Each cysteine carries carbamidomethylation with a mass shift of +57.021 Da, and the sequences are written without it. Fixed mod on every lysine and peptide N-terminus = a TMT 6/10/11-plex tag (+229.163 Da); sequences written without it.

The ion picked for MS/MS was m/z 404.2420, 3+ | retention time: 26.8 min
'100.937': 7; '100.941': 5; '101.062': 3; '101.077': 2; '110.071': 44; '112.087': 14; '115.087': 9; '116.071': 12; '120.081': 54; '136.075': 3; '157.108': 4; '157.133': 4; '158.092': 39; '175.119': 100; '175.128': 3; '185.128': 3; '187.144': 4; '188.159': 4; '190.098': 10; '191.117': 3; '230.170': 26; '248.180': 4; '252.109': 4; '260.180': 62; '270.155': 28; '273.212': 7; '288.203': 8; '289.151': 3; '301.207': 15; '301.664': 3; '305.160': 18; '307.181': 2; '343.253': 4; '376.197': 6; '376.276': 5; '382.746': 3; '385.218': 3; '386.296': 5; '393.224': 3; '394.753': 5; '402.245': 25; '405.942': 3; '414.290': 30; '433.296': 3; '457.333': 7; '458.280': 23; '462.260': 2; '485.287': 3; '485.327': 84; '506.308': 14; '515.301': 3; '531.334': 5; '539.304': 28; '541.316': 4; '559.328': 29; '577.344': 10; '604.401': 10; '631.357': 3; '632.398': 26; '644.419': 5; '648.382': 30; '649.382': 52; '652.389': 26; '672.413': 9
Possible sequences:
1. LN[+0.9840]TLHNLR (99%)
Molecular formula: C50[13C]4H92N15[15N]O15
Monoisotopic mass: 1209.7033 Da
Error: +0.8 ppm
Matched intensity: 44%
Bonds covered: 7 of 7
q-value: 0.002
Species: Oceanidesulfovibrio marinus
Order not shown by the fragments: none
Marked peaks: 175.119: y1+ | 110.071: imm H | 158.092: y1-NH3+ | 559.328: b3+ | 270.155: y4++ | 539.304: y4+ | 652.389: y5+ | 230.170: tag ion | 402.245: y3+ | 458.280: b2+ | 112.087: imm R-NH3 | 672.413: b4+ | 288.203: y2+ | 644.419: a4+ | 531.334: a3+ | 343.253: b1+ | 541.316: b3-H2O+ | 157.108: y1-H2O+ | 385.218: y3-NH3+ | 462.260: b6++

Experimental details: Sample origin: Oceanidesulfovibrio marinus. Sample conditions: run type: fraction series; strain: CS1; material: cells. Protease for the digest: trypsin. Instrument used: Q Exactive Plus. Fragmentation used: HCD.